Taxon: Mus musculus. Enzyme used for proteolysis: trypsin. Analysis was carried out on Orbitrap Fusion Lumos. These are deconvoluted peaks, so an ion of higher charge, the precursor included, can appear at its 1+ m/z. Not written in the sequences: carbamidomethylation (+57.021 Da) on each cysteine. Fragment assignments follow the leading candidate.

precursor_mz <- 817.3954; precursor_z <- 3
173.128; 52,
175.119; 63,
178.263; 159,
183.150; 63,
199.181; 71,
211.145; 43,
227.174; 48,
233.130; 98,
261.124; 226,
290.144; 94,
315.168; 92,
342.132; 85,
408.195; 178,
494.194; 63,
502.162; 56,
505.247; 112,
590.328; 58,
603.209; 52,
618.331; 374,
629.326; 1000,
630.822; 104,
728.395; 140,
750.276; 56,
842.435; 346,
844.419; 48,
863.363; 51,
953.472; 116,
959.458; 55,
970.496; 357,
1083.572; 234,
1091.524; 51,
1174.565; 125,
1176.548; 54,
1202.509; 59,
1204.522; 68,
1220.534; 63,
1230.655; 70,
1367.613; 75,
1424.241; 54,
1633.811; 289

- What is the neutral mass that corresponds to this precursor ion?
  In daltons, 2449.164, from (m/z − 1.00728) × 3.

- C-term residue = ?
  That is arginine (R).

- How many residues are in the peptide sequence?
  Number of residues: 20.

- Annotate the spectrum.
  175.119 -> y(1)+ +R, 290.144 -> y(2)+ +D, 629.326 -> y(5)+ +PLE, 315.168 -> y(5)++, 728.395 -> y(6)+ +V, 842.435 -> y(7)+ +N, 970.496 -> y(8)+ +Q, 1083.572 -> y(9)+ +I, 1230.655 -> y(10)+ +F, 261.124 -> b(2)+ +PY, 408.195 -> b(3)+ +F, 505.247 -> b(4)+ +P, 618.331 -> b(5)+ +I, 844.419 -> b(7)+ +PE, 959.458 -> b(8)+ +D, 1220.534 -> b(10)+ +CT, 1367.613 -> b(11)+ +F, 953.472 -> y(8)-NH3+, 1202.509 -> b(10)-H2O+, 233.130 -> a(2)+, 183.150 -> PI-CO internal, 211.145 -> PI internal, 342.132 -> PED internal, 502.162 -> PEDC internal, 603.209 -> PEDCT internal, 750.276 -> PEDCTF internal

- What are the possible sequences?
  PYFPIPEDCTFIQNVPLEDR (0.99)